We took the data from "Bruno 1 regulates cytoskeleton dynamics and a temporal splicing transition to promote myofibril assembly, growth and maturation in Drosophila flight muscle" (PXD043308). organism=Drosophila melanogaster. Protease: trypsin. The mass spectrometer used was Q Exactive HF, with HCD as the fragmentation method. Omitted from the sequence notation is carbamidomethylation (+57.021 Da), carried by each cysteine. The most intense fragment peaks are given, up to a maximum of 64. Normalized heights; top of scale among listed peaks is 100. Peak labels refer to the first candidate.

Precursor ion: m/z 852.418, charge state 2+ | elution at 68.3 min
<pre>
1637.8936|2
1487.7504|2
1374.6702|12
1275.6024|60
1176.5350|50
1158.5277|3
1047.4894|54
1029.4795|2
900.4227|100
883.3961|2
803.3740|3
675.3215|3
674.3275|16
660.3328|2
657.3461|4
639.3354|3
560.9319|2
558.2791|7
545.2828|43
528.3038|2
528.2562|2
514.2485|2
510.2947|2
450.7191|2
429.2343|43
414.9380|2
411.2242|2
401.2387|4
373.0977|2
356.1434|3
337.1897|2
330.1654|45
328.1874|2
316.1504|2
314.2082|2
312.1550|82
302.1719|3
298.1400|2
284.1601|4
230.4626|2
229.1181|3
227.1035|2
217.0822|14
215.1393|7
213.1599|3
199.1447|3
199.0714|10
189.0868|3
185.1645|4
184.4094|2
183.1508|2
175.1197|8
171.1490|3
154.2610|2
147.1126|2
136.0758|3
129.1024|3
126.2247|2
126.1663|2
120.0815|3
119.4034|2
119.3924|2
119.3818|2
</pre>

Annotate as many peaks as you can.
120.08 -> F immonium | 171.15 -> VV-28 internal | 175.12 -> y1 | 185.16 -> LV-28 internal | 189.09 -> a2 | 199.07 -> b2-18 | 199.14 -> VV internal | 213.16 -> LV internal | 215.14 -> TL internal | 217.08 -> b2 | 227.10 -> PE internal | 229.12 -> VE internal | 302.17 -> a3 | 312.16 -> b3-18 | 314.21 -> TLV internal | 328.19 -> VVE internal | 330.17 -> b3 | 356.14 -> PEE internal | 401.24 -> a4 | 411.22 -> b4-18 | 429.23 -> b4 | 450.72 -> y7^2 | 510.29 -> b5-18 | 528.26 -> y4-17 | 528.30 -> b5 | 545.28 -> y4 | 639.34 -> b6-18 | 657.35 -> b6 | 674.33 -> y5 | 803.37 -> y6 | 883.40 -> y7-17 | 900.42 -> y7 | 1029.48 -> y8-18 | 1047.49 -> y8 | 1158.53 -> y9-18 | 1176.54 -> y9 | 1275.60 -> y10 | 1374.67 -> y11 | 1487.75 -> y12

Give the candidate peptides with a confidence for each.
{"DTLVVEFPEEPSWR": "high, 99%"}

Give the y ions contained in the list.
y1, y4, y5, y6, y7, y8, y9, y10, y11 and y12.